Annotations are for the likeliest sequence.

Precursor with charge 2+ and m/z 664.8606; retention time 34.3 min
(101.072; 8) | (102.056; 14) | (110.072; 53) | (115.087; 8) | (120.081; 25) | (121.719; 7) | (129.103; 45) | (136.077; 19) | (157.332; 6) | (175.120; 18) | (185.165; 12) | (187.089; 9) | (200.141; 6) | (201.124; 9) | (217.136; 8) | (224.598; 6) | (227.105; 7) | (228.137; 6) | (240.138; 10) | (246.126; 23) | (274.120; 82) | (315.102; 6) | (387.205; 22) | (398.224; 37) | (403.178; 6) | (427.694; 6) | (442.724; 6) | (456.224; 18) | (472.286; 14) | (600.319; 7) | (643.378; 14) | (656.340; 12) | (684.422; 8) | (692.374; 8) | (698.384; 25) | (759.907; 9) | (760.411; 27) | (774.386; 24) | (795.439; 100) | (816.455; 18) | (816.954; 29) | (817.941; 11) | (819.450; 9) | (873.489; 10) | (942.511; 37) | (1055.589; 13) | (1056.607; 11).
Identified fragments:
ion	m/z
y1+ +R	175.120
y4+ +PSL	472.286
y6+ +PE	698.384
y7+ +P	795.439
y7++	398.224
y8+ +F	942.511
y9+ +I	1055.589
b2+ +SW	274.120
b3+ +I	387.205
a2+	246.126
precursor-NH3++	656.340
internal-SL	201.124
internal-PE	227.105
E immonium	102.056
F immonium	120.081
Interpretation: SWIFPPEPSLR, probability 99%
Monoisotopic mass: 1327.6925 Da
Precursor mass error: +10.7 ppm
Matched intensity: 51%
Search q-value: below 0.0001
Taxon: Acididesulfobacillus acetoxydans

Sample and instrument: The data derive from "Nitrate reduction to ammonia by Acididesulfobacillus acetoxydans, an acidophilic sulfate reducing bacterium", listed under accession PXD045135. The biological material was derived from Acididesulfobacillus acetoxydans. Experimental condition: strain: DSM 29876; material: cells; medium: anoxic basal medium with glycerol and yeast extract; time: mid-exponential phase; treatment: nitrate as electron acceptor (20 mM nitrate). Proteolysis: trypsin. The mass spectrometer used was Orbitrap Exploris 480, with HCD as the fragmentation method.